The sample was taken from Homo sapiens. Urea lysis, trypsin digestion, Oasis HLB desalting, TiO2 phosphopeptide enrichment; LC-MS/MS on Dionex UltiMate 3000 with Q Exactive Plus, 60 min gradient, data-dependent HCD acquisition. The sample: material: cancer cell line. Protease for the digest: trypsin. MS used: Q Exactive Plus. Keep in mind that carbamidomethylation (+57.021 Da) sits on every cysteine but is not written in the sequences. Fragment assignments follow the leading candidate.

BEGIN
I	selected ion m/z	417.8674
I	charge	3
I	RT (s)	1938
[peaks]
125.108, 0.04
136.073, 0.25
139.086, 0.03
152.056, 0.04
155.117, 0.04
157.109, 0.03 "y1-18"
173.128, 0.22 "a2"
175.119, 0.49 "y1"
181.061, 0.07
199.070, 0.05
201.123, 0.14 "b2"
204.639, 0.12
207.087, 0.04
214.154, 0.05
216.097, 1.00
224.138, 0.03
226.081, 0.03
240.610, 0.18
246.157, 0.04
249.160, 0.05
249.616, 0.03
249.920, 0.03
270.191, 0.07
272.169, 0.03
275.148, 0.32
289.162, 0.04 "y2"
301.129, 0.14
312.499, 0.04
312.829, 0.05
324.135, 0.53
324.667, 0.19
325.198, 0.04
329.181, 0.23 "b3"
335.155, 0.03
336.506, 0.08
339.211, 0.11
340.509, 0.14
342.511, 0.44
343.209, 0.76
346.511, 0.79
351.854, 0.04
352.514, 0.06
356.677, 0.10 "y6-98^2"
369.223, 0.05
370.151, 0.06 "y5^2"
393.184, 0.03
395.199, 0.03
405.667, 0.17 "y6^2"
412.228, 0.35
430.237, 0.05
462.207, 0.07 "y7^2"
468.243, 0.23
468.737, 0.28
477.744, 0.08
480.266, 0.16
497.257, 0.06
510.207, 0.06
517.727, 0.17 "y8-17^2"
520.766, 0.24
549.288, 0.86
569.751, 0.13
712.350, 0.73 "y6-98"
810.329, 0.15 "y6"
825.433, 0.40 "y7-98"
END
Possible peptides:
1) SLQLAS[Phospho]WPNR, 0.99
PTMs: phosphorylation on S6 | Elemental formula: C52H83N16O18P | Error: -0.4 ppm | Intensity explained: 26% | Bond coverage: 6 of 9 | Organism: Homo sapiens | Neutral mass: 1250.580 Da | Residues whose order the peaks leave open: S1-L2, S6-P8